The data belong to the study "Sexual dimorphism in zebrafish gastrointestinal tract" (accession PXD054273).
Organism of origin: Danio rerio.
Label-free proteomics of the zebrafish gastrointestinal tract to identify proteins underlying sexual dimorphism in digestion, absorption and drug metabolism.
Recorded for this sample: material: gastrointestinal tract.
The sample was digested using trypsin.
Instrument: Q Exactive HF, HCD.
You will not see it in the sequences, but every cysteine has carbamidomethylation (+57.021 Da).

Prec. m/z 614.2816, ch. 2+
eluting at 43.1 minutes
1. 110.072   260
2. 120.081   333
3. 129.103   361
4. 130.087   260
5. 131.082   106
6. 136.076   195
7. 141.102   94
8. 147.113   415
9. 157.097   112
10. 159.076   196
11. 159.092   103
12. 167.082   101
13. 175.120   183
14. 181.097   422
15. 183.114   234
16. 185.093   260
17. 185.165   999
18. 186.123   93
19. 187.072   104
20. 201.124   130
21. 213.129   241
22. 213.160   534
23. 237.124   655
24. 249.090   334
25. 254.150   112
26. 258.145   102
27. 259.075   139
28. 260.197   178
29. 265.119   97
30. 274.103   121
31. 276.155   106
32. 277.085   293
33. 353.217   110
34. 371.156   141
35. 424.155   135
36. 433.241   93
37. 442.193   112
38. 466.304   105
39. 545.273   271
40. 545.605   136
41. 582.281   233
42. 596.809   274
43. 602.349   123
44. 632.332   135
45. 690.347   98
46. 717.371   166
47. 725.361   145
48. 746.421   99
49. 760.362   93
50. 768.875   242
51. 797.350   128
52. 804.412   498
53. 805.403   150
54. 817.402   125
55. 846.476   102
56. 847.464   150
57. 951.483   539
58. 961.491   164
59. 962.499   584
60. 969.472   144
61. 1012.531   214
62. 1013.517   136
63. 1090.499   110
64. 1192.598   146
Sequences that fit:
1. M[+15.9949]EFSDNDLLK (99%)
Elemental formula: C52H82N12O20S
Theoretical neutral mass: 1226.5489 Da
Error: -0.2 ppm
Explained intensity: 29%
Backbone bonds with an ion: 6 of 9
Protein's organism: Danio rerio
Observed mass: 1226.549 Da
Ions assigned:
| m/z | ion |
|---|---|
| 120.081 | immonium F |
| 129.103 | y1-H2O |
| 130.087 | y1-NH3 |
| 147.113 | y1 |
| 249.090 | a2 |
| 259.075 | b2-H2O |
| 260.197 | y2 |
| 277.085 | b2 |
| 424.155 | b3 |
| 582.281 | p-CH4SO(2+) |
| 602.349 | y5 |
| 717.371 | y6 |
| 804.412 | y7 |
| 951.483 | y8 |